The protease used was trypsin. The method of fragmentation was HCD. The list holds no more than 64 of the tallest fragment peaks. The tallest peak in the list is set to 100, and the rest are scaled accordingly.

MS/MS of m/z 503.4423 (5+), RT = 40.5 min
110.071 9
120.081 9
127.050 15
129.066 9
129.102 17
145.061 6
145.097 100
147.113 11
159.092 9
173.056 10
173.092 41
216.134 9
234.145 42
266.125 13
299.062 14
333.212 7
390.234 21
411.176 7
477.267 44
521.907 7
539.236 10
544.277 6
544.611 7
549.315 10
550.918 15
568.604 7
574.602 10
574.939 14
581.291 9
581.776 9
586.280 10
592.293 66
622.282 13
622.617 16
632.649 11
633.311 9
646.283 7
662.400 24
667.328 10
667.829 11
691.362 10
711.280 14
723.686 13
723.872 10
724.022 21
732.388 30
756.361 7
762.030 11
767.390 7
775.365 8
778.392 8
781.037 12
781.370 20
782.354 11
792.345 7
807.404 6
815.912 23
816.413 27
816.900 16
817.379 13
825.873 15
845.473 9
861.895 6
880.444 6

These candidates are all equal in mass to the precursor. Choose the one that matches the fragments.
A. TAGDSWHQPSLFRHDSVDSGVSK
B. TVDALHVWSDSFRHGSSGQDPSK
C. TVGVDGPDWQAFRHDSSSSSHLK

A
The number of matched b and y ions is 18 for A, 2 for B and 1 for C.

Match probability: 0.99
Ion assignments: y1 = 147.113, y2 = 234.145, y3 = 333.212, y4 = 390.234, y5 = 477.267, y6 = 592.293, y7 = 691.362, y8 = 778.392, y12++ = 667.328, y13++ = 723.872, y14++ = 767.390, y15++ = 815.912, y15+++ = 544.277, y17+++ = 632.649, y19+++ = 723.686, y20+++ = 762.030, y21+++ = 781.037, b2 = 173.092, y1-H2O = 129.102, y2-H2O = 216.134, y15-NH3++ = 807.404, a2 = 145.097, int. SG-H2O = 127.050, int. AG = 129.066, int. SG = 145.061, int. GD = 173.056, int. HQ = 266.125, int. SWH = 411.176, int. SWHQ = 539.236, imm H = 110.071, imm F = 120.081, imm W = 159.092, y15+++ 13C = 544.611, y12++ 13C = 667.829, y19+++ 13C = 724.022, y21+++ 13C = 781.370, y15++ 13C = 816.413
Another precursor seems to contribute: PRPPTLLSQEQIK [z=3] - b5 = 549.315, b6 = 662.400, y6 = 732.388, y7 = 845.473